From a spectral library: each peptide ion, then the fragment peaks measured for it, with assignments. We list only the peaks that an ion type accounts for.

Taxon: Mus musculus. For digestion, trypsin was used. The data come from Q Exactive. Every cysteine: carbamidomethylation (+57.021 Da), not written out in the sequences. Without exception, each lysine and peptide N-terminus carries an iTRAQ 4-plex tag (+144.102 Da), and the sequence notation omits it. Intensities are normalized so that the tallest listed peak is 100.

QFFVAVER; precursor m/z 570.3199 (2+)
120.081 19 Imm-F
145.108 42 tag ion
158.092 11 y1-NH3
175.119 89 y1
245.172 18 a1
273.168 46 b1
287.135 13 y2-NH3
295.144 11 int FF
420.236 12 b2
474.267 22 y4
539.310 12 a3
561.807 24 parent-NH3^2
567.305 29 b3
573.336 26 y5
666.374 27 b4
720.404 46 y6
737.411 26 b5
867.472 100 y7
Confidence: confident, 99%

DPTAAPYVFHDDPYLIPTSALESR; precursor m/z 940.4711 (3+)
110.071 69 Imm-H
120.081 34 Imm-F
136.076 30 Imm-Y
145.108 30 tag ion
175.119 42 y1
233.129 21 int PY-CO
252.134 11 int PTA-H2O
253.093 15 int HD
260.136 61 b1
261.123 35 int PY
262.151 31 y2
270.144 12 int PTA
341.183 11 int PTAA
368.120 28 int HDD
374.208 12 int PYL
458.236 15 b3
515.189 15 int FHDD
529.274 39 b4
600.311 69 b5
737.343 16 b12^2
759.349 12 int PYVFHD
763.395 12 y7
843.425 12 y8-NH3
860.446 100 y8
959.499 14 b8
973.532 17 y9
1086.613 15 y10
1346.734 69 y12
Confidence: confident, 99%

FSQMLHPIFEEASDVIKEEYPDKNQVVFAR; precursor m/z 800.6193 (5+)
110.071 75 Imm-H
120.081 28 Imm-F
136.076 8 Imm-Y
145.109 15 tag ion
175.119 21 y1
183.149 74 int PI-CO
211.144 30 int PI
249.123 16 int FE-CO
277.118 19 int FE
292.177 9 b1
358.212 7 int PIF
393.225 9 y3
406.161 10 int FEE
444.729 22 b6^2
479.274 10 a3
489.258 10 b3-H2O
492.293 11 y4
507.269 76 b3
553.334 38 y8^2
591.362 9 y5
610.314 26 a4
638.309 100 b4
659.374 19 y10^2
719.420 7 y6
723.398 11 a5
740.906 10 y11^2
751.393 61 b5
833.461 14 y7
860.452 8 a6
888.448 10 b6
1006.048 12 y14^2
1105.660 16 y8
1317.740 16 y10
Confidence: confident, 99%

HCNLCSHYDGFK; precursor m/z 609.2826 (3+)
110.071 95 Imm-H
133.043 9 Imm-C(cam)
145.108 33 tag ion
197.103 12 int SH-CO
225.098 8 int SH
275.081 13 int CN
278.624 11 b3^2
282.168 10 b1
291.215 58 y1
335.167 8 b4^2
388.164 11 int CNL
438.283 14 y2
455.730 8 y6^2
495.305 100 y3
556.242 27 b3
641.332 11 a4
669.326 29 b4
773.396 50 y5
829.357 12 b5
898.378 21 b6-H2O
910.453 11 y6
916.389 11 b6
997.488 10 y7
Confidence: confident, 99%

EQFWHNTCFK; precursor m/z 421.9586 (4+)
110.071 29 Imm-H
120.081 62 Imm-F
133.043 11 Imm-C(cam)
145.108 24 tag ion
159.092 11 Imm-W
252.109 8 int HN
274.152 10 b1
291.215 100 y1
324.145 6 int WH
402.210 17 b2
436.712 13 b5^2
438.283 37 y2
493.733 16 b6^2
521.287 9 a3
544.258 6 b7^2
549.279 25 b3
707.363 9 a4
735.358 10 b4
Confidence: confident, 99%